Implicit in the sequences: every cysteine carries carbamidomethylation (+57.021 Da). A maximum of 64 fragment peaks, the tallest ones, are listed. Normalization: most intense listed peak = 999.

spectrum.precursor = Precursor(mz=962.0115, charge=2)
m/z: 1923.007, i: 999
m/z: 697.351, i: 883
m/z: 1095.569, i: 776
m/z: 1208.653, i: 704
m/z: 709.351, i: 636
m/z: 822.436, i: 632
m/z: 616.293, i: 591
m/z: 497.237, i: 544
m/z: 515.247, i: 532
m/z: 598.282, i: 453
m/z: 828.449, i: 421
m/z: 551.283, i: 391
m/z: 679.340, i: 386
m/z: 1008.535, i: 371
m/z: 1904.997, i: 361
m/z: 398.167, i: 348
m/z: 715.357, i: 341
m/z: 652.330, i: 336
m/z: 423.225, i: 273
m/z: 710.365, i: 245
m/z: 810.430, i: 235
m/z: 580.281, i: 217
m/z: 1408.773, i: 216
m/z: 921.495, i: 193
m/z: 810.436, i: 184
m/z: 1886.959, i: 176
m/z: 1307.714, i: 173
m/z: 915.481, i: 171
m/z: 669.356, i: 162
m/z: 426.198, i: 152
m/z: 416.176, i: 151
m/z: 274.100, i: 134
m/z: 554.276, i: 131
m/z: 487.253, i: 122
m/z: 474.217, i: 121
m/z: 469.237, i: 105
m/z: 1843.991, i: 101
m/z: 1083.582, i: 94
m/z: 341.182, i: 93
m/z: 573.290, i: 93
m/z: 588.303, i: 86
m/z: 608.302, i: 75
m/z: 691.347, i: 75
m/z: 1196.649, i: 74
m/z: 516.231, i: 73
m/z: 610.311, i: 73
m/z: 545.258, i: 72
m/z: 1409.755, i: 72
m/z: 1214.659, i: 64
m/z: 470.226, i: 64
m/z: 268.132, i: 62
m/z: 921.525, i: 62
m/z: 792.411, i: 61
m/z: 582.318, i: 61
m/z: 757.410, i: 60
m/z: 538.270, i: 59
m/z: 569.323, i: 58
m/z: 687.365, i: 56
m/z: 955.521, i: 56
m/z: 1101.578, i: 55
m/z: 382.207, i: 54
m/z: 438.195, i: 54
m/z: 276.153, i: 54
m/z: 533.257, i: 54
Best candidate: AADGTVTVLSSVIGTQFEK
Confidence in the match: 99%
Mods: none; Mass error: +4.6 ppm; Share of listed intensity explained: 74%; Protein's organism: Caulobacter vibrioides
Identified fragments: 1923.01 precursor, 697.35 b8-H2O, 1095.57 y10, 1208.65 y11, 709.35 y6, 822.44 y7, 616.29 b7, 497.24 b6-H2O, 515.25 b6, 598.28 b7-H2O, 828.45 b9, 551.28 y4, 1008.54 y9, 398.17 b5-H2O, 715.36 b8, 652.33 y5, 423.23 y3, 1408.77 y13, 921.50 y8, 810.44 b9-H2O, 1307.71 y12, 915.48 b10, 416.18 b5, 487.25 a6, 1083.58 b12-H2O, 691.35 y6-H2O, 1196.65 b13-H2O, 1214.66 b13, 687.37 a8, 1101.58 b12, 276.15 y2

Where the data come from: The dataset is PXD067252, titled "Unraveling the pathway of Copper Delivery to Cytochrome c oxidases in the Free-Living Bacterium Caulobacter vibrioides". The sample was obtained from Caulobacter vibrioides NA1000. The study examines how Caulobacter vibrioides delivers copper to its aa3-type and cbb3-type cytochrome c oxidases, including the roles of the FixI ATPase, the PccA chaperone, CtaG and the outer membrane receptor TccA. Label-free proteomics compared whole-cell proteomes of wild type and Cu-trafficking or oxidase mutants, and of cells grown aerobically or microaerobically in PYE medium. The sample: strain: NA1000; material: whole cells. The digest was prepared with trypsin. The instrument used was timsTOF Pro.